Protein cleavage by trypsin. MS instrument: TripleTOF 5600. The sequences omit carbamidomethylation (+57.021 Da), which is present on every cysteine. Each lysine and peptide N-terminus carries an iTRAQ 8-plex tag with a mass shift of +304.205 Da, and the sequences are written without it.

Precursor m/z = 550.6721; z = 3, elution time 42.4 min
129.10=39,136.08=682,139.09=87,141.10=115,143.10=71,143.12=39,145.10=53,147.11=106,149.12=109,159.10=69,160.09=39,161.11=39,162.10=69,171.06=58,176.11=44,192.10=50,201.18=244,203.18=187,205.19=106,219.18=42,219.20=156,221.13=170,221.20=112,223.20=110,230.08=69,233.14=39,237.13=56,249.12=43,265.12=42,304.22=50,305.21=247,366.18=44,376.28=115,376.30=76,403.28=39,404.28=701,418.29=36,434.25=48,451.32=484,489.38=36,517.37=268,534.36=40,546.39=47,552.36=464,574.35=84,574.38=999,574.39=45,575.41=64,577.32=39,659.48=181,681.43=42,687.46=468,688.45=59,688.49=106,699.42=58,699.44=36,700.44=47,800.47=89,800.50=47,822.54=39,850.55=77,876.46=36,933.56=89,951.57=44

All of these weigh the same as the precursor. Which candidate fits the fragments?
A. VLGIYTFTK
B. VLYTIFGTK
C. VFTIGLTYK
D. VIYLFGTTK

A
Matched b and y ions per candidate: 10 for A, 4 for B, 2 for C and 4 for D.

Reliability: high
Ion assignments: 451.32 (y1), 552.36 (y2), 699.44 (y3), 800.47 (y4), 404.28 (b1), 517.37 (b2), 574.39 (b3), 687.46 (b4), 850.55 (b5), 951.57 (b6), 534.36 (y2-H2O), 681.43 (y3-H2O), 933.56 (b6-H2O), 376.28 (a1), 489.38 (a2), 546.39 (a3), 659.48 (a4), 822.54 (a5), 221.13 (int(TF-CO)), 249.12 (int(TF)), 136.08 (immonium Y), 305.21 (cleaved tag)